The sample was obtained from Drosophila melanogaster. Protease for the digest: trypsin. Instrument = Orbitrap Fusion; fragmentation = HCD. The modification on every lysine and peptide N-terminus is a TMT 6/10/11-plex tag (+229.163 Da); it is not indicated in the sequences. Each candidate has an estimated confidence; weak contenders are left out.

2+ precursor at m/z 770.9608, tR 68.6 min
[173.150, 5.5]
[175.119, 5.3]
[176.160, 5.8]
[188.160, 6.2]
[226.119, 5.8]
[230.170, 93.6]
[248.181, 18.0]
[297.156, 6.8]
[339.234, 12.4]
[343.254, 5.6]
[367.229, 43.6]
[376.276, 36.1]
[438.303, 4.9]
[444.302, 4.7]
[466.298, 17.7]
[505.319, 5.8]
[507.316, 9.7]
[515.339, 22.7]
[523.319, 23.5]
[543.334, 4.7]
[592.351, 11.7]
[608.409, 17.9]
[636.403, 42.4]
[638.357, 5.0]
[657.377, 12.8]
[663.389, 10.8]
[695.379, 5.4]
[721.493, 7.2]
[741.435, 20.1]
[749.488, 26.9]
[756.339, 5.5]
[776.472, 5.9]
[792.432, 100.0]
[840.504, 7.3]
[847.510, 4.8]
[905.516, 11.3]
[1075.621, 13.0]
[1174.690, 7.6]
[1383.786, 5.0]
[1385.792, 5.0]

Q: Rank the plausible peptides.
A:
1. HVGLIPGMMK, 0.99

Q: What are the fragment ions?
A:
* 376.276 = y1
* 507.316 = y2
* 638.357 = y3
* 695.379 = y4
* 792.432 = y5
* 905.516 = y6
* 1075.621 = y8
* 1174.690 = y9
* 367.229 = b1
* 466.298 = b2
* 523.319 = b3
* 636.403 = b4
* 749.488 = b5
* 339.234 = a1
* 438.303 = a2
* 608.409 = a4
* 721.493 = a5
* 230.170 = tag ion

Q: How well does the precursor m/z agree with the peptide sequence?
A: We calculate m/z 770.9590, so the error is +2.3 ppm.

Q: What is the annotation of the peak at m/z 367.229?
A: m/z 367.229 is identified as b1, representing the first residue (H), charge 1+.

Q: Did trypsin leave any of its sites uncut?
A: Missed cleavages: none.

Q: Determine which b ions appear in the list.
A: b1, b2, b3, b4 and b5.